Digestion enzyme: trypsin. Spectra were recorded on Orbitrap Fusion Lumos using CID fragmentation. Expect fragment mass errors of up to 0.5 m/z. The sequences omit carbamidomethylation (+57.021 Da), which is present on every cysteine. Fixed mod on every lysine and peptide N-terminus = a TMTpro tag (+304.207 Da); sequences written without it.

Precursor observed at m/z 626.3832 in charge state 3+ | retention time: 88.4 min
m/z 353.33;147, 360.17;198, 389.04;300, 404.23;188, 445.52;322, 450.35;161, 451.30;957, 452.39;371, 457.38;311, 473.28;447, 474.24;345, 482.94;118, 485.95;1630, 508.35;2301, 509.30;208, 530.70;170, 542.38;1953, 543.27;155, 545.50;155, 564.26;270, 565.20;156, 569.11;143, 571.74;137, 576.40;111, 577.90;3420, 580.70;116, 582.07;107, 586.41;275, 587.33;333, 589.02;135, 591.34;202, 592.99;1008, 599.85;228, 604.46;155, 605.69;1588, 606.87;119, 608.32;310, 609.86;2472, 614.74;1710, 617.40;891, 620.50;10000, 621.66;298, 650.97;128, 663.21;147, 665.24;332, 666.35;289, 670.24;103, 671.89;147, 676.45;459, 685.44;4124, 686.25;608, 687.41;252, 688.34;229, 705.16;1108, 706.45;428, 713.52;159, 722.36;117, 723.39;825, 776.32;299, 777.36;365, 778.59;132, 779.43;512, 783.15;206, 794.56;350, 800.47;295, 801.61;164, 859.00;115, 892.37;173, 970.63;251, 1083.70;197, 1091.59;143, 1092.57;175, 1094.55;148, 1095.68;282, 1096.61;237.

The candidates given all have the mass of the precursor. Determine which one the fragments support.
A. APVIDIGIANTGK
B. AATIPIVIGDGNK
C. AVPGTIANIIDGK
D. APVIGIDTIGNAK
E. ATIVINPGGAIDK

Candidate A. Matched b and y ions: 11 for A, 6 for B, 2 for C, 5 for D and 2 for E.

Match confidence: 99%
Assignments: y1 (451.30), y2 (508.35), y4 (723.39), y5 (794.56), b2 (473.28), b5 (800.47), b6^2 (457.38), b7 (970.63), b7^2 (485.95), b8^2 (542.38), b9^2 (577.90), y3-H2O (591.34), y4-NH3 (706.45), b11-H2O^2 (676.45), b12-H2O^2 (705.16), b4 or b11^2 (685.44), precursor-H2O^3 (620.50), y1 13C (452.39), y2 13C (509.30), b5 13C (801.61)